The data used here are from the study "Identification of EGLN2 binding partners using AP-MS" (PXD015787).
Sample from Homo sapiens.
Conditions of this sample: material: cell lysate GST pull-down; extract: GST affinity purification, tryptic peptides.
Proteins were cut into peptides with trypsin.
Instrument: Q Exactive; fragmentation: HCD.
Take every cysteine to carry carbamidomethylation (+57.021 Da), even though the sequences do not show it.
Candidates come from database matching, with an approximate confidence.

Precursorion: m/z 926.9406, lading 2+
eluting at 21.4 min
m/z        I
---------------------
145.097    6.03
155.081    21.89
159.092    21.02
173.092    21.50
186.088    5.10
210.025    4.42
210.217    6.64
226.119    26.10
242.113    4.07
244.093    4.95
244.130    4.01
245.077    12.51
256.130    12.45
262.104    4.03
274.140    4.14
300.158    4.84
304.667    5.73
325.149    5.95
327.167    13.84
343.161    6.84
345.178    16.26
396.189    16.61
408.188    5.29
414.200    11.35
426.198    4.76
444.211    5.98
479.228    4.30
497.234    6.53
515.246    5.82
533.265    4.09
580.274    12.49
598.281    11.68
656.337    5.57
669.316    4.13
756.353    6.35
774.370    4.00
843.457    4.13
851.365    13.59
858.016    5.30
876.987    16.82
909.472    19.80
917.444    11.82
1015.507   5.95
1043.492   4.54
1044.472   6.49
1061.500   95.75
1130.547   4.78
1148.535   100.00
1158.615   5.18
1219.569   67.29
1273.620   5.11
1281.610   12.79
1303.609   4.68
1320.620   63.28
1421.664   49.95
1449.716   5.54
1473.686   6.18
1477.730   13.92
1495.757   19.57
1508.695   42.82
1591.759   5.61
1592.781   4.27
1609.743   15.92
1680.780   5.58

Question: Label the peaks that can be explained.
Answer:
m/z 262.104: y2
m/z 851.365: y8
m/z 1061.500: y10
m/z 1148.535: y11
m/z 1219.569: y12
m/z 1320.620: y13
m/z 1421.664: y14
m/z 1508.695: y15
m/z 1609.743: y16
m/z 1680.780: y17
m/z 173.092: b2
m/z 244.130: b3
m/z 345.178: b4
m/z 1158.615: b12
m/z 1477.730: b15
m/z 1591.759: b17
m/z 244.093: y2-H2O
m/z 245.077: y2-NH3
m/z 1043.492: y10-H2O
m/z 1044.472: y10-NH3
m/z 1303.609: y13-NH3
m/z 155.081: b2-H2O
m/z 226.119: b3-H2O
m/z 327.167: b4-H2O
m/z 414.200: b5-H2O
m/z 515.246: b6-H2O
m/z 774.370: b9-H2O
m/z 145.097: a2
m/z 186.088: int(GQ)
m/z 256.130: int(ASP)
m/z 274.140: int(TAT)

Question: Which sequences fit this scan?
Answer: ATATSTTASPLRDGFGGQD - secure

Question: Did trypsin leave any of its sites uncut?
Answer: 1 missed: after R12.

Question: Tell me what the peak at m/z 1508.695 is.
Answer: m/z 1508.695: y15, the last 15 residues (STTASPLRDGFGGQD), charge 1+.